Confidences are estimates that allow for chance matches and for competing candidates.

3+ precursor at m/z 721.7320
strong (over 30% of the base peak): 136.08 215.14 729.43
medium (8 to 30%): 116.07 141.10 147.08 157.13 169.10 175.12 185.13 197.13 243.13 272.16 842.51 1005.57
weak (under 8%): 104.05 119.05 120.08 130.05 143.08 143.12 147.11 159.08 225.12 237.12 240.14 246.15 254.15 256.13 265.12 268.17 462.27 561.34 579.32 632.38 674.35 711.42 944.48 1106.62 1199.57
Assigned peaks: {"y7+": 729.43, "imm. Y": 136.08, "int(LT)": 215.14, "int(PA)": 169.10, "b2+": 185.13, "int(PA-CO)": 141.10, "y9+": 1005.57, "y1+": 175.12, "y8+": 842.51, "a2+": 157.13, "int(LT-H2O)": 197.13, "b3+": 272.16, "y5+": 561.34, "int(PAA)": 240.14, "int(TY-CO)": 237.12, "int(AA)": 143.08, "y6+": 632.38, "y10+": 1106.62, "b3-H2O+": 254.15, "int(TY)": 265.12, "b7+": 674.35, "int(AS)": 159.08, "y4+": 462.27, "int(ASP)": 256.13, "b11+": 944.48, "int(PAV)": 268.17, "y7-H2O+": 711.42}
Plausible peptides:
#1 LASPAAYAAAGLTYLPAVSSLR (99%)
Matched intensity: 83%; Cleavages seen: 12 of 21; Protein's organism: Cupriavidus necator; Measured neutral mass: 2162.174 Da

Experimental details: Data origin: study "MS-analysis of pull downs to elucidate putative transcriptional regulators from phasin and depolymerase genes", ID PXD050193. Species of origin: Cupriavidus necator H16. The sample: strain: Re2058/pCB113 (derived from H16); material: promoter pull-down eluate from crude protein extract; medium: mineral salts medium with canola oil and urea; treatment: promoter DNA pull-down. The digest was prepared with trypsin. Measured on Q Exactive HF. Where isotope peaks gave a fragment's charge, it was converted to its singly charged m/z.